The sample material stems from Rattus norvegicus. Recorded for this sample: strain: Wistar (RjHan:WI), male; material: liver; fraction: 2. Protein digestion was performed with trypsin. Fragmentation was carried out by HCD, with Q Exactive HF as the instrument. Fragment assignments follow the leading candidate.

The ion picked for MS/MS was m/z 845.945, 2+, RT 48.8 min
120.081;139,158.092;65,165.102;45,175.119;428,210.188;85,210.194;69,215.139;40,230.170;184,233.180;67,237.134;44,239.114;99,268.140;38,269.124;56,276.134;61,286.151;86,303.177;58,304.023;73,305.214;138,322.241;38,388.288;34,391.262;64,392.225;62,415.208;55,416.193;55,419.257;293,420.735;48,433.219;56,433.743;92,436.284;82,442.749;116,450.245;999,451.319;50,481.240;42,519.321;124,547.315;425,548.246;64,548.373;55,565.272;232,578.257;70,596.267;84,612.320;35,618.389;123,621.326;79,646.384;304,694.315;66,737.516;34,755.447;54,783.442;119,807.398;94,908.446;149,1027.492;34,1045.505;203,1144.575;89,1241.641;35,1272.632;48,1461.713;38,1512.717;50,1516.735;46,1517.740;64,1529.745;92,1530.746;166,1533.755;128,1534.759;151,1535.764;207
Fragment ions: 175.119 = y1 | 303.177 = y2 | 450.245 = y3 | 565.272 = y4 | 694.315 = y5 | 807.398 = y6 | 908.446 = y7 | 1045.505 = y8 | 1144.575 = y9 | 1272.632 = y10 | 419.257 = b1 | 547.315 = b2 | 646.384 = b3 | 783.442 = b4 | 442.749 = b5^2+ | 1241.641 = b8 | 621.326 = b8^2+ | 158.092 = y1-NH3 | 286.151 = y2-NH3 | 433.219 = y3-NH3 | 548.246 = y4-NH3 | 1027.492 = y8-H2O | 433.743 = b5-H2O^2+ | 612.320 = b8-H2O^2+ | 391.262 = a1 | 519.321 = a2 | 618.389 = a3 | 755.447 = a4 | 215.139 = TL internal | 237.134 = VH internal | 239.114 = HT internal | 276.134 = FQ internal | 481.240 = HTLE internal | 120.081 = imm. F | 305.214 = tag ion
Candidate: (tmtpro)-NQVHTLEDFQR
Match confidence: confident, 99%
Alternatives: none
Mods: a TMTpro tag on the N-terminus
Elemental formula: C67[13C]7H116N20[15N]2O23
Matched intensity: 70%
Cleavages seen: 10 of 10
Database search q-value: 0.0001
Protein match: 3-hydroxyacyl-CoA dehydrogenase type-2 (Hsd17b10, O70351)
Organism: Rattus norvegicus
Observed mass: 1689.875 Da